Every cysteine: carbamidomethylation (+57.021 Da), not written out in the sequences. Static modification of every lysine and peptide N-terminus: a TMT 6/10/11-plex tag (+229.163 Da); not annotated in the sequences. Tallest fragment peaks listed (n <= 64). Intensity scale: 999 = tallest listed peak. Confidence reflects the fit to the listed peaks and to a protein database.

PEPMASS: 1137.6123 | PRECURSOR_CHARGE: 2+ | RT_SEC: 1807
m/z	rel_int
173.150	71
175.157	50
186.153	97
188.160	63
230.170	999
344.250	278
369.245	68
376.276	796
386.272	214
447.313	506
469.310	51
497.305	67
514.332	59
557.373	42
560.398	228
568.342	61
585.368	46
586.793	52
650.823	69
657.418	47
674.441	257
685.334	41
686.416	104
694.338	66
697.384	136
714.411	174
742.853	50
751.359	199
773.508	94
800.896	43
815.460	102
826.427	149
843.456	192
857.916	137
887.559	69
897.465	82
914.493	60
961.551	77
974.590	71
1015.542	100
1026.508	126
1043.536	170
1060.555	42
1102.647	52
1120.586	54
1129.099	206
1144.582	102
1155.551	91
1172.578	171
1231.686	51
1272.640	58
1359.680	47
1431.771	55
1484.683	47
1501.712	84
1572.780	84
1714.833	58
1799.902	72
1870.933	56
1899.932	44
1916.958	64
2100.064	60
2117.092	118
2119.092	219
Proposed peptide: RQAEEAEEQSNVNLAK, high, 99%
Modifications: only the fixed ones | Formula: C89[13C]8H162N26[15N]2O34 | Calculated monoisotopic mass: 2273.2017 Da | Error: +3.7 ppm | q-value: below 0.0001 | Precursor neutral mass: 2273.210 Da | Stretches of unproven order: none
Peaks accounted for: 376.276 y1; 447.313 y2; 560.398 y3; 674.441 y4; 773.508 y5; 887.559 y6; 974.590 y7; 1102.647 y8; 1231.686 y9; 1431.771 y11; 386.272 b1; 514.332 b2; 585.368 b3; 714.411 b4; 843.456 b5; 914.493 b6; 1043.536 b7; 1172.578 b8; 586.793 b8²⁺; 650.823 b9²⁺; 694.338 b10²⁺; 1501.712 b11; 751.359 b11²⁺; 800.896 b12²⁺; 1714.833 b13; 857.916 b13²⁺; 657.418 y4-NH3; 1870.933 y15-H2O; 497.305 b2-NH3; 568.342 b3-NH3; 697.384 b4-NH3; 826.427 b5-NH3; 897.465 b6-NH3; 1026.508 b7-NH3; 1155.551 b8-NH3; 685.334 b10-H2O²⁺; 1484.683 b11-NH3; 742.853 b11-NH3²⁺; 557.373 a3; 686.416 a4; 815.460 a5; 1015.542 a7; 1144.582 a8; 1129.099 precursor-NH3²⁺; 230.170 intact tag

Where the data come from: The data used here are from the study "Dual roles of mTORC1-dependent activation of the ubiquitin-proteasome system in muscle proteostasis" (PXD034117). Taxonomy: Mus musculus. Enzymatic digestion was performed using trypsin. The measurements were made on Q Exactive HF.